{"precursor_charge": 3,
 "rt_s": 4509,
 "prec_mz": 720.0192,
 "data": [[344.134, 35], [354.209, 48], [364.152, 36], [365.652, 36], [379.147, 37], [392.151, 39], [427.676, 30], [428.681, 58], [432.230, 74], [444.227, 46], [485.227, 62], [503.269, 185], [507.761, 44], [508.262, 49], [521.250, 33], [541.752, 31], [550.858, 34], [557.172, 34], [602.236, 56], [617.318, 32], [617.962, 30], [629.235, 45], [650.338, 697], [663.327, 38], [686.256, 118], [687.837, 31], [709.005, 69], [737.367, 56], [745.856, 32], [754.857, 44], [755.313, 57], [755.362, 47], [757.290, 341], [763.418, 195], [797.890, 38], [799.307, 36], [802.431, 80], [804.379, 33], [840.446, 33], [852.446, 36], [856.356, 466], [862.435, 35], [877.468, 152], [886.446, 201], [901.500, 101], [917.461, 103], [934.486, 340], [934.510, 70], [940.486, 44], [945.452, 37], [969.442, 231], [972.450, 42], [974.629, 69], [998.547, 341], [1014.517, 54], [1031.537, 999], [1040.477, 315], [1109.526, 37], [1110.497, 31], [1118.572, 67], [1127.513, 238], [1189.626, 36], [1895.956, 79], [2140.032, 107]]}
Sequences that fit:
  TC(cam)ETHGAVLASPGNLFAAWR, probability 99%
Modified residues: carbamidomethylation on C2
Molecular formula: C95H144N28O28S
Calculated monoisotopic mass: 2157.0426 Da
Share of listed intensity explained: 70%
Backbone bonds with an ion: 13 of 19
Order not fixed by the main ion series: T1-H5, A18-R20
Explained peaks: 379.147 b7++ | 428.681 b8++ | 432.230 y3 | 485.227 b9++ | 503.269 y4 | 507.761 y9-NH3++ | 508.262 y9-NH3++ M+1 | 629.235 b5 | 650.338 y5 | 686.256 b6 | 745.856 b15-H2O++ | 754.857 b15++ | 755.362 b15++ M+1 | 757.290 b7 | 763.418 y6 | 856.356 b8 | 877.468 y7 | 917.461 y8-NH3 | 934.486 y8 | 940.486 y18-NH3++ | 969.442 b9 | 1014.517 y9-NH3 | 1031.537 y9 | 1040.477 b10 | 1118.572 y10 | 1127.513 b11 | 1189.626 y11

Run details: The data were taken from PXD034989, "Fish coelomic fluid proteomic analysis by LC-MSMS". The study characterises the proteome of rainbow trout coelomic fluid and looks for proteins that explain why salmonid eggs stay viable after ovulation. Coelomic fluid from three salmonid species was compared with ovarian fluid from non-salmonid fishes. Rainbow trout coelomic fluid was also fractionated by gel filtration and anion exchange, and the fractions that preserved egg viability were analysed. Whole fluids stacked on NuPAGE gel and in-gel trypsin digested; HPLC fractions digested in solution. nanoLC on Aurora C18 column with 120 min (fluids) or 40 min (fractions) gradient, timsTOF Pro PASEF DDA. Protein cleavage by trypsin. Acquisition instrument: timsTOF Pro.